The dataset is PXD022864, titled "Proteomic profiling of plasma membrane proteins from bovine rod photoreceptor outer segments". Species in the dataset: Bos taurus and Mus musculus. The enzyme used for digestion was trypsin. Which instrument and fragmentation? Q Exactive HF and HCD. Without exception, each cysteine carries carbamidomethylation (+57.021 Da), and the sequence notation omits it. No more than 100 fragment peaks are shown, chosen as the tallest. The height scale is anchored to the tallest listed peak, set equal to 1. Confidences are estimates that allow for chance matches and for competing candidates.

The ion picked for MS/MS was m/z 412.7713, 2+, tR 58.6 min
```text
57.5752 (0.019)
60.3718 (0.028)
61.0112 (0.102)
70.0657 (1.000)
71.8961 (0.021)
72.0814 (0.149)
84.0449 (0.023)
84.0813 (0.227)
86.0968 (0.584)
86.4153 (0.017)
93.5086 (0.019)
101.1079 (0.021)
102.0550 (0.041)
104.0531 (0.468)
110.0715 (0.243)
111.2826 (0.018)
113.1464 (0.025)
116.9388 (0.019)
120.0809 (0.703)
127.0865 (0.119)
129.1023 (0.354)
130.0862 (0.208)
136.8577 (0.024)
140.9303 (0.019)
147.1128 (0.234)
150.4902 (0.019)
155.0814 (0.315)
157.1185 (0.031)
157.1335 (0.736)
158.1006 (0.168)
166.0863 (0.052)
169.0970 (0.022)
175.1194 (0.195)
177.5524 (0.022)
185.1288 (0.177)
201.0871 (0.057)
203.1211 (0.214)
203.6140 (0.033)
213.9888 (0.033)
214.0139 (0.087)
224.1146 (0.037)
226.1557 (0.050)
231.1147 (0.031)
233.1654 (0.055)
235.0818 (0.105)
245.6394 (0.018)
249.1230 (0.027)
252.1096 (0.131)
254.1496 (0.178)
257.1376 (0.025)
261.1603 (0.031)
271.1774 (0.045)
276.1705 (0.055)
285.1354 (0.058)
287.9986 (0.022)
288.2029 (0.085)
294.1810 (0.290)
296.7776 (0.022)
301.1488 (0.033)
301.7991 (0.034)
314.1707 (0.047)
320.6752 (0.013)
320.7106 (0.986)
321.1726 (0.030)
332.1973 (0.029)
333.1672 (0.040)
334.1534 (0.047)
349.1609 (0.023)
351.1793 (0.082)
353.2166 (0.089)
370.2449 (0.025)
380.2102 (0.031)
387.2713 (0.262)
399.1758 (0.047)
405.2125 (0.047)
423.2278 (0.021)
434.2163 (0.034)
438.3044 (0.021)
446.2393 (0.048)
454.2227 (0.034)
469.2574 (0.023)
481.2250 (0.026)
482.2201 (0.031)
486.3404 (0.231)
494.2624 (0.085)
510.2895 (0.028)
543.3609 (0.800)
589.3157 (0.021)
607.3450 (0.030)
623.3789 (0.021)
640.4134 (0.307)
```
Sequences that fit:
- ALPGVVLR (confidence 0.99)
Mods: none
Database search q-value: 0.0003
Precursor neutral mass: 823.528 Da
Order not shown by the fragments: A1-L2
Labelled peaks: {"175.1194": "y1+", "288.2029": "y2+", "387.2713": "y3+", "486.3404": "y4+", "543.3609": "y5+", "640.4134": "y6+", "320.7106": "y6++", "185.1288": "b2+", "271.1774": "y2-NH3+", "370.2449": "y3-NH3+", "157.1335": "a2+", "127.0865": "int. PG-CO", "155.0814": "int. PG", "254.1496": "int. PGV", "353.2166": "int. PGVV", "70.0657": "imm. P", "72.0814": "imm. V", "86.0968": "imm. L/I"}